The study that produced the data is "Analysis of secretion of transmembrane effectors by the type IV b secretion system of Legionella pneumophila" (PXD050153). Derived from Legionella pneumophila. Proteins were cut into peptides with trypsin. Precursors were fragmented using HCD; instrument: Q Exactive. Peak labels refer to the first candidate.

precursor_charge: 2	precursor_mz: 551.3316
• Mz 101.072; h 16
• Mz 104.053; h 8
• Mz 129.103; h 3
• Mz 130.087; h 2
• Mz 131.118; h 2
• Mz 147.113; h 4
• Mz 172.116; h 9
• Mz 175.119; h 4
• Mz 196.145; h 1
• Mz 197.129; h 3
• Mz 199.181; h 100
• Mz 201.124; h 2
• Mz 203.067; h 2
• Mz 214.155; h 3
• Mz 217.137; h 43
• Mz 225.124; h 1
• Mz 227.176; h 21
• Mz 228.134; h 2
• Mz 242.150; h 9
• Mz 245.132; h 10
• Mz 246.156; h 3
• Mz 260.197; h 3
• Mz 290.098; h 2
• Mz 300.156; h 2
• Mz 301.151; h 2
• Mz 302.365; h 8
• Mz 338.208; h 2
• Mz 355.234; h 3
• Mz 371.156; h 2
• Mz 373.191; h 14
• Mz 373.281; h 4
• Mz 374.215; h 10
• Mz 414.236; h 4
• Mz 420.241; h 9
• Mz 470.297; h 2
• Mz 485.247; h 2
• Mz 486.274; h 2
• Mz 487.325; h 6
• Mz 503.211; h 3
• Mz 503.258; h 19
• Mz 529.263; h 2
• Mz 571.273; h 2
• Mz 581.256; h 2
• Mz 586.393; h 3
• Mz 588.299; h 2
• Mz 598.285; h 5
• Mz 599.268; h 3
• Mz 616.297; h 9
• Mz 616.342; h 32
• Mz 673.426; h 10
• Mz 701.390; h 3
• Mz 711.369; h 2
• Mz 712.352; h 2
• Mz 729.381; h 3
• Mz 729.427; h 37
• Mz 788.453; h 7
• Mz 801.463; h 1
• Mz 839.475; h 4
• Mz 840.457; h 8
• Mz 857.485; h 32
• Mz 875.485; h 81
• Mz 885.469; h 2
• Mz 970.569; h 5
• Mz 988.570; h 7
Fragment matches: 129.103 = y1-H2O, 130.087 = y1-NH3, 147.113 = y1, 199.181 = a2, 201.124 = int. IS, 203.067 = int. SD, 227.176 = b2, 228.134 = int. NL, 260.197 = y2, 290.098 = int. SDS, 301.151 = int. SVN, 373.281 = y3, 414.236 = int. SVNL, 470.297 = y4-NH3, 486.274 = y9-NH3(2+), 487.325 = y4, 586.393 = y5, 673.426 = y6, 711.369 = b7-H2O, 712.352 = b7-NH3, 729.381 = b7, 788.453 = y7, 875.485 = y8, 988.570 = y9
Sequences that fit:
  LISDSVNLLK 0.99
Modifications: none
Formula: C49H88N12O16
Intensity explained: 45%
Backbone bonds with an ion: 9 of 9
Order not shown by the fragments: none